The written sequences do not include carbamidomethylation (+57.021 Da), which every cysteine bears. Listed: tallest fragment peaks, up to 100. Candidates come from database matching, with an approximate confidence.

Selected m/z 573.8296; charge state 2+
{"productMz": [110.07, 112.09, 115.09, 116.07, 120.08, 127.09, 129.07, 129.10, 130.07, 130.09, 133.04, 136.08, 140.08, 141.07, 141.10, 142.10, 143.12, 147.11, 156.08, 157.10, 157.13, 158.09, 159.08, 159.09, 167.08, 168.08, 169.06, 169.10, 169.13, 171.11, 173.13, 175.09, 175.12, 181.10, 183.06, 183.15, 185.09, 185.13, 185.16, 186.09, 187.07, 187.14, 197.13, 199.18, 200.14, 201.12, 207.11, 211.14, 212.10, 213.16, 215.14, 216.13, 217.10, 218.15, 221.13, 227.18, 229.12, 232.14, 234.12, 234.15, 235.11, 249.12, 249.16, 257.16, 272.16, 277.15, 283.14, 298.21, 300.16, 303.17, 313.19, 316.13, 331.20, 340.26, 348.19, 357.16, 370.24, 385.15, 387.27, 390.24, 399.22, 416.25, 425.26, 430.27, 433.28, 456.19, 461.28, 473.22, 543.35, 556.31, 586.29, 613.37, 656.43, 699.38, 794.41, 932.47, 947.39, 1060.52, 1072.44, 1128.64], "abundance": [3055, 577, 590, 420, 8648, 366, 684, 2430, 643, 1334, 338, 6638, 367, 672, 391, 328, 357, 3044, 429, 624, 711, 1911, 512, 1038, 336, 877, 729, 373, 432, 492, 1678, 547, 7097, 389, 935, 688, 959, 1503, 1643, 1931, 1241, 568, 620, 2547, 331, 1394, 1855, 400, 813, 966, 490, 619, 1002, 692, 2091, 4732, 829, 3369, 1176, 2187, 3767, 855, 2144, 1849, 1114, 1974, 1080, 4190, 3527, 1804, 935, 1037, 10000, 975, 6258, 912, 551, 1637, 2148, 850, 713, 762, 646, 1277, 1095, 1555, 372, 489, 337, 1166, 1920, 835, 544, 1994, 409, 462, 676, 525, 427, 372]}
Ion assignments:
m/z 147.11: y1 +K
m/z 234.15: y2 +S
m/z 331.20: y3 +P
m/z 430.27: y4 +V
m/z 543.35: y5 +L
m/z 656.43: y6 +L
m/z 186.09: b2 +QG
m/z 129.10: y1-H2O
m/z 130.09: y1-NH3
m/z 216.13: y2-H2O
m/z 313.19: y3-H2O
m/z 168.08: b2-H2O
m/z 169.06: b2-NH3
m/z 316.13: b3-NH3
m/z 473.22: b5-H2O
m/z 586.29: b6-H2O
m/z 699.38: b7-H2O
m/z 158.09: a2
m/z 272.16: internal SAL
m/z 298.21: internal ALL
m/z 120.08: imm(F)
Assignment: QGFSALLVPSK
Estimated probability: 0.99
Mods: none; Explained intensity: 32%; Cleavages seen: 7 of 10; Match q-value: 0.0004

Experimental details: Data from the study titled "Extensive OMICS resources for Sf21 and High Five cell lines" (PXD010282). The study's record names Spodoptera frugiperda and Trichoplusia ni. The peptides come from proteins digested with trypsin. These are deconvoluted peaks, so an ion of higher charge, the precursor included, can appear at its 1+ m/z.